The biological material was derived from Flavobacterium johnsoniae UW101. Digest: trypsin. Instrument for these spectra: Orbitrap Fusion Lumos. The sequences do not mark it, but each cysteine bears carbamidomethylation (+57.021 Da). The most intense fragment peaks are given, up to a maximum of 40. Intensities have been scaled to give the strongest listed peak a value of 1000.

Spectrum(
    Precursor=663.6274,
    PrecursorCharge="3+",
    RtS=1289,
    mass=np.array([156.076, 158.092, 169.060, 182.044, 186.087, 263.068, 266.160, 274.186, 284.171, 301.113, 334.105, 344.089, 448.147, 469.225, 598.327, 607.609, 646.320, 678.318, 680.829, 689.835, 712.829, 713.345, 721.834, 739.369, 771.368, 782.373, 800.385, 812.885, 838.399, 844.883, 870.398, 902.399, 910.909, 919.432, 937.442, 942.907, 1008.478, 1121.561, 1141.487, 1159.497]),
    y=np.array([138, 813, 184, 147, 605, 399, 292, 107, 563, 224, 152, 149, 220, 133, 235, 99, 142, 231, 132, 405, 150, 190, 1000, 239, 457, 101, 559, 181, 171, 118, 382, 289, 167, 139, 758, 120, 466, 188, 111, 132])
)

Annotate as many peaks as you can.
284.17: y2, 598.33: y5, 800.39: y7, 937.44: y8, 469.23: y8 2+, 1008.48: y9, 1121.56: y10, 678.32: y12 2+, 721.83: y13 2+, 771.37: y14 2+, 844.88: y15 2+, 902.40: y16 2+, 186.09: b2, 301.11: b3, 448.15: b4, 266.16: y2-H2O, 782.37: y7-H2O, 919.43: y8-H2O, 646.32: y12-CH4SO 2+, 689.84: y13-CH4SO 2+, 712.83: y13-H2O 2+, 739.37: y14-CH4SO 2+, 812.89: y15-CH4SO 2+, 870.40: y16-CH4SO 2+, 169.06: b2-NH3, 158.09: a2, 263.07: int DM(+15.99), 334.11: int ADM(+15.99)

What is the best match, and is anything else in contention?
NADM(+15.99)VSSM(+15.99)LAHSDQSVHK
Est. probability: 99%